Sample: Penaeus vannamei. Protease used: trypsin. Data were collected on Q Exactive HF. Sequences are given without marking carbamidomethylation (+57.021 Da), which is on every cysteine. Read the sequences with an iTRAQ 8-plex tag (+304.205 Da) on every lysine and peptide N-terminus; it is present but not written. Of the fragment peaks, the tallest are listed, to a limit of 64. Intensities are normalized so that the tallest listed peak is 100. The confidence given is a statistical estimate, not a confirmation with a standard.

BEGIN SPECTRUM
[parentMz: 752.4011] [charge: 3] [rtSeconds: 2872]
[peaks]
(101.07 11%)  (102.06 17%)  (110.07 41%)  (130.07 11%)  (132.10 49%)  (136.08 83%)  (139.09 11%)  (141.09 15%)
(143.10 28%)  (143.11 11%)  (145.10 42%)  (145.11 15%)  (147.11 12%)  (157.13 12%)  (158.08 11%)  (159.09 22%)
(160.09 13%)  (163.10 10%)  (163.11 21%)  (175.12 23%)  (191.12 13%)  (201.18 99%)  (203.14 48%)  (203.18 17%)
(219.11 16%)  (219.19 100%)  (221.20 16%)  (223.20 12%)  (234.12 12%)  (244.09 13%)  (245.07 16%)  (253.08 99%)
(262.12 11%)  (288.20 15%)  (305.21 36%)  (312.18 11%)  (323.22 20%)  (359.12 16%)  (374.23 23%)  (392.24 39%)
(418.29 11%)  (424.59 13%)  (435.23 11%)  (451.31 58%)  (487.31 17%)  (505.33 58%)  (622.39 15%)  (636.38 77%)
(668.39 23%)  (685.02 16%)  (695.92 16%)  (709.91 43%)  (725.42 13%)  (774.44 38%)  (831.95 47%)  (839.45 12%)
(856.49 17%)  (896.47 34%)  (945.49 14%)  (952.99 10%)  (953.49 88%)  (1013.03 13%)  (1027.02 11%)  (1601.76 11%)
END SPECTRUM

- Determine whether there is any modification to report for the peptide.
  No modifications to list.

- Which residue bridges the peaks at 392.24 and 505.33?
  Taking the difference yields 113.09, in agreement with leucine or isoleucine (L/I), residue mass 113.08.

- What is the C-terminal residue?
  Leucine or isoleucine, L/I.

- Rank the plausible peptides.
  SIYGNKFEDENFAL, 99%

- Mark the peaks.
  102.06	E immonium
132.10	y1
136.08	Y immonium
203.14	y2
359.12	internal DEN
392.24	b1
487.31	b2-H2O
505.33	b2
636.38	b6++
668.39	b3
709.91	b7++
725.42	b4
774.44	b8++
831.95	b9++
839.45	b5
896.47	b10++
953.49	b11++
1027.02	b12++

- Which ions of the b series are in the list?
  b1, b2, b3, b4, b5, b6, b7, b8, b9, b10, b11 and b12.